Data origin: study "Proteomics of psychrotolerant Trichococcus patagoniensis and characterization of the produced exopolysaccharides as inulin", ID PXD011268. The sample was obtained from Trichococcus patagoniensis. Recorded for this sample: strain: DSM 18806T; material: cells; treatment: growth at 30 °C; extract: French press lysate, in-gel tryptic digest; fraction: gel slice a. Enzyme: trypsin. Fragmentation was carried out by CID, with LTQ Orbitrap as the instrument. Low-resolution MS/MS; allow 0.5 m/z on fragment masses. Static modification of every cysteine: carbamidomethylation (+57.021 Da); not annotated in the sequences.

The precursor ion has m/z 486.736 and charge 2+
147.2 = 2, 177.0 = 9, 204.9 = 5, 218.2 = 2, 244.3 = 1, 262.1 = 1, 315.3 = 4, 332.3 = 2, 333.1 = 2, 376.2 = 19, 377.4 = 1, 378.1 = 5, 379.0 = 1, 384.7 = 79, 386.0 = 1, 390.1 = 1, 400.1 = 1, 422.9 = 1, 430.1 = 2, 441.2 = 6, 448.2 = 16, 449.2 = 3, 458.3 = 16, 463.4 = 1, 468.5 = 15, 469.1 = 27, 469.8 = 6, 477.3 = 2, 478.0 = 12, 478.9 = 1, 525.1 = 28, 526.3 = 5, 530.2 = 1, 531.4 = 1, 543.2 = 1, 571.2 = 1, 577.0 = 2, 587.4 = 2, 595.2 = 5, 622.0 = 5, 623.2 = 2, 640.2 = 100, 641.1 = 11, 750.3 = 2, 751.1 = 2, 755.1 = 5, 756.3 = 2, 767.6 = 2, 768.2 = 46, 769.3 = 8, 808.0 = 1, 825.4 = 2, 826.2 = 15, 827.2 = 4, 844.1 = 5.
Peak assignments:
218.2 y2+ +AK
378.1 y3+ +C
525.1 y4+ +F
640.2 y5+ +D
768.2 y6+ +K
384.7 y6++
458.3 y7++ +F
204.9 b2+ +GF
333.1 b3+ +K
448.2 b4+ +D
595.2 b5+ +F
755.1 b6+ +C
826.2 b7+ +A
750.3 y6-H2O+
430.1 b4-H2O+
177.0 a2+
379.0 y3+ M+1
449.2 b4+ M+1
641.1 y5+ M+1
756.3 b6+ M+1
769.3 y6+ M+1
827.2 b7+ M+1
Match: GFKDFCAK
Chance of being right: 0.99
Not ruled out: none
Calculated monoisotopic mass: 971.4535 Da | Explained intensity: 73% | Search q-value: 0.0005 | From protein: Formate acetyltransferase (C8U37_10680, A0A2T5IM95) | Residues: 372-379 | Species: Trichococcus patagoniensis | Observed mass: 971.457 Da